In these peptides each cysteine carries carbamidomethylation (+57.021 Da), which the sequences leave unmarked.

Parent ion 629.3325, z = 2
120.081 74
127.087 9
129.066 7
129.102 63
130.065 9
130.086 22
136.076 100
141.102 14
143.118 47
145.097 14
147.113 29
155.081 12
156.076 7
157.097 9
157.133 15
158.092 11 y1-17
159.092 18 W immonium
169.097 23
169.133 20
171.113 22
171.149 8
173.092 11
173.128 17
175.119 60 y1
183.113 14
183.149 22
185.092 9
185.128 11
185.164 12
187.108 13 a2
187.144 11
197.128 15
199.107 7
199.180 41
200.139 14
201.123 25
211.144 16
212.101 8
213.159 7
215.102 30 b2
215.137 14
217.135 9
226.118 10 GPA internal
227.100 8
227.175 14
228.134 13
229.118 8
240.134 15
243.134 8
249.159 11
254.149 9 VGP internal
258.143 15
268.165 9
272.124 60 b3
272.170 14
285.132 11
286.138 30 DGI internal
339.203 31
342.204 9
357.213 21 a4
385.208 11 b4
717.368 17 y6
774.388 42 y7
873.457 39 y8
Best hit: VDGIVGPATWSR
P(correct): 99%
Molecular formula: C56H88N16O17; Share of listed intensity explained: 28%; Bond coverage: 6 of 11; Order taken from the database: V1-D2, P7-S11

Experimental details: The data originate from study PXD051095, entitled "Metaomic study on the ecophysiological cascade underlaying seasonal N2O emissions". Sample details: organism: wastewater treatment plant microbial community; extract: total protein, tryptic peptides. The proteins underwent trypsin digestion. These are HCD spectra acquired on Q Exactive Plus.